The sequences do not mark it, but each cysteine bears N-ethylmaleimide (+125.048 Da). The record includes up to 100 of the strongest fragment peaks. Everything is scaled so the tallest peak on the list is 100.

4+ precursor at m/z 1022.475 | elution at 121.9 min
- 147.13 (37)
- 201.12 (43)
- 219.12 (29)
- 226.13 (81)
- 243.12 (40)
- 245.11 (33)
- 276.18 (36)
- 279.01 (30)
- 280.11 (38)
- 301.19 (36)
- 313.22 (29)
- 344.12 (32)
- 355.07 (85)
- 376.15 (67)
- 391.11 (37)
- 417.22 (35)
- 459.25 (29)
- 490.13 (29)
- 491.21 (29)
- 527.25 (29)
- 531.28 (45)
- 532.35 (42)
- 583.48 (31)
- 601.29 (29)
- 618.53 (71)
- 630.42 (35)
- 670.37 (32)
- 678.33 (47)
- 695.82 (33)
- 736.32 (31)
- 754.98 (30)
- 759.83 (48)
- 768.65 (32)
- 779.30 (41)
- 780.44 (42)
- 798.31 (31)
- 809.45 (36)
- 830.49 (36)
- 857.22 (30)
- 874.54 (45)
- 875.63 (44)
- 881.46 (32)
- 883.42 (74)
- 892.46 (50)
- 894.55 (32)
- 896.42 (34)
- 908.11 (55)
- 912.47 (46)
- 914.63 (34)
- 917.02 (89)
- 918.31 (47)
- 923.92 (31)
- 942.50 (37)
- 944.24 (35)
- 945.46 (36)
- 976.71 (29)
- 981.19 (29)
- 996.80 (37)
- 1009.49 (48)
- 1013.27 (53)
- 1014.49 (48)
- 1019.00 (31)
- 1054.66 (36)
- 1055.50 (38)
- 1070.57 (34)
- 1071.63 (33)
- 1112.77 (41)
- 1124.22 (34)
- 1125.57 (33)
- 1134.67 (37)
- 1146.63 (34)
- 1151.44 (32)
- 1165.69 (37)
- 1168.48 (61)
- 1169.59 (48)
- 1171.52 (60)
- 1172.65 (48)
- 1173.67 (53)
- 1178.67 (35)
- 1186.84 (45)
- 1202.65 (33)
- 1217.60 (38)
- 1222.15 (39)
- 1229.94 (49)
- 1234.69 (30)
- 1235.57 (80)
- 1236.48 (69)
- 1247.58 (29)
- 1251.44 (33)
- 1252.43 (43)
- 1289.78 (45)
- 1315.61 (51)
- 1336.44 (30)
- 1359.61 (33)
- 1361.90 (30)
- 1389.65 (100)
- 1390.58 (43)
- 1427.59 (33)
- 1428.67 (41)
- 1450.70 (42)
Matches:
1. KIFGEFSSSSFGDFQTVFDQPQEYFM[Oxidation]ELTFNQAAK (0.99)
Molecular formula: C188H264N42O59S; Matched intensity: 19%; From protein: DnaJ homolog subfamily A member 3, mitochondrial (DNAJA3, Q96EY1); Species: Homo sapiens; Stretches of unproven order: K1-S7, G12-D13, F14-T16, V17-D19, Q20-Y24, M26-E27, Q32-A34
Interpreted peaks: b13+ 1389.65 | b16++ 883.42 | y10+ 1168.48 | y11+ 1315.61 | y8+ 892.46 | y10+ isotope 1169.59 | y6+ 678.33 | y5+ 531.28 | b13+ isotope 1390.58 | y7+ 779.30 | b11+ 1217.60 | y1+ 147.13 | b7+ 809.45 | y4+ 417.22 | b10+ 1070.57 | b8+ 896.42 | y16++ 981.19

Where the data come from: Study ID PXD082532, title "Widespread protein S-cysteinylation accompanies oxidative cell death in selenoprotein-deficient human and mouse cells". Species listed for the study: Homo sapiens and Mus musculus. Recorded for this sample: extract: in-gel tryptic digest. Protein cleavage by trypsin. Acquired on Orbitrap Fusion Lumos with HCD. Low-resolution MS/MS; allow 0.5 m/z on fragment masses.